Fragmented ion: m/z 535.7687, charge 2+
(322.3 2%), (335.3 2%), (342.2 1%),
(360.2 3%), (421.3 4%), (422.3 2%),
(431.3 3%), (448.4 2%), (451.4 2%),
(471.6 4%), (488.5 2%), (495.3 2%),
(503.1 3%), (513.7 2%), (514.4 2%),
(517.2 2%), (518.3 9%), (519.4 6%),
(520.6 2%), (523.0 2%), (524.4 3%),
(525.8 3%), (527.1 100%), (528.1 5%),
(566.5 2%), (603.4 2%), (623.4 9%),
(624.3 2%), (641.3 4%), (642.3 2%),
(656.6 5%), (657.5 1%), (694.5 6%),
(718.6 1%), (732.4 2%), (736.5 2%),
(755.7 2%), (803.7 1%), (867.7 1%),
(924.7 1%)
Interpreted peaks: y3 (335.3) | y4 (448.4) | y9(2+) (471.6) | a5 (524.4) | precursor-H2O(2+) (527.1) | b6 (623.4) | b6 13C (624.3) | y6 (656.6) | y6 13C (657.5) | b7 (736.5) | y7 (755.7)
Peptide candidates:
1. EGEVHAIMGK | confident, 99%
PTMs: none; Elemental formula: C45H75N13O15S; Monoisotopic mass: 1069.5226 Da; Share of listed intensity explained: 62%; From protein: ATP-binding cassette transporter, subfamily I, member 8, SmABCI8 (SmABCI8, D8SSJ7); Location: 48-57; Taxon: Selaginella moellendorffii; Order not shown by the fragments: G2-E3, H5-A6, M8-K10

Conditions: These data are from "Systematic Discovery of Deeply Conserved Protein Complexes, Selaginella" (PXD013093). The analysed material came from Selaginella moellendorffii. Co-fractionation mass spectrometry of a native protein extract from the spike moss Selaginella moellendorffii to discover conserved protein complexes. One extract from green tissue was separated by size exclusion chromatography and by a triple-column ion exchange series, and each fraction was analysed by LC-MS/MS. Sample conditions: run type: fraction series; material: green tissue; extract: native protein extract, size exclusion chromatography; fraction: SEC fraction 20. Digestion of the proteins employed trypsin. Instrument | Orbitrap Fusion Lumos. Fragment tolerance: 0.5 m/z.